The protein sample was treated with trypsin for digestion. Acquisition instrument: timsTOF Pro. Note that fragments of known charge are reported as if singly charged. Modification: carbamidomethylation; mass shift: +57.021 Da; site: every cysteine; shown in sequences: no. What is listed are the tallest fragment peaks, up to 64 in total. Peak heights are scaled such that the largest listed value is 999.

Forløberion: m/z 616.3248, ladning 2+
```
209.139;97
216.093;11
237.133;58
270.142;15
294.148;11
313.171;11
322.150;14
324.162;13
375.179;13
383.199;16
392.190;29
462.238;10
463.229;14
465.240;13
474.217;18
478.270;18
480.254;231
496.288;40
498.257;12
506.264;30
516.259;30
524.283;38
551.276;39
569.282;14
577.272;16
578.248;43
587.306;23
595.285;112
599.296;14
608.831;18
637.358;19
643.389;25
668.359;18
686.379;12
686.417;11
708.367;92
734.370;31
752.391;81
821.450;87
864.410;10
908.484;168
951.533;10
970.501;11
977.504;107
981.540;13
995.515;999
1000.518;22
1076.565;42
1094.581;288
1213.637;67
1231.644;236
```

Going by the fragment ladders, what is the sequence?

Precursor record: m/z 616.3248 | charge 2+ | neutral mass 1230.635 Da.

y series | from C-terminus | start H2O + H+ (19.018):
y ion 480.254: +461.236 = an unread stretch
y ion 595.285: +115.031 = D
y ion 708.367: +113.082 = L/I
y ion 821.450: +113.083 = L/I
y ion 908.484: +87.034 = S
y ion 995.515: +87.031 = S
y ion 1094.581: +99.066 = V
Delta mass, final y ion to intact peptide (MH+): 137.06 = H

Reading from the N-terminal end, the b series starts at a proton (1.007):
b2 237.133: +236.126 = perhaps H + V (order unknown)
b3 324.162: +87.029 = S
b5 524.283: +200.121 = perhaps L/I + S, or T + V (order unknown)
b6 637.358: +113.075 = L/I
b7 752.391: +115.033 = D
b9 970.501: +218.110 = perhaps A + F (order unknown)
Beyond the last b ion, up to the whole peptide (MH+, less water): 243.13 = perhaps D + K, or R + S (order unknown)

From these steps alone: HVSSLLD[218.110 Da][243.13 Da]. L is written for L/I.

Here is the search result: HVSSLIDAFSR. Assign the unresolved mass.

AF weighs 218.106, for the gap of 218.110.
SR weighs 243.133, for the gap of 243.13.
Peptide mass: 1230.636 Da (calculated).

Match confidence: high
Peak assignments:
480.25 y4
595.29 y5
708.37 y6
821.45 y7
908.48 y8
995.52 y9
498.26 y9^2
1094.58 y10
237.13 b2
324.16 b3
524.28 b5
637.36 b6
752.39 b7
970.50 b9
392.19 y3-NH3
462.24 y4-H2O
463.23 y4-NH3
577.27 y5-H2O
578.25 y5-NH3
977.50 y9-H2O
1076.57 y10-H2O
506.26 b5-H2O
734.37 b7-H2O
209.14 a2
496.29 a5
1231.64 p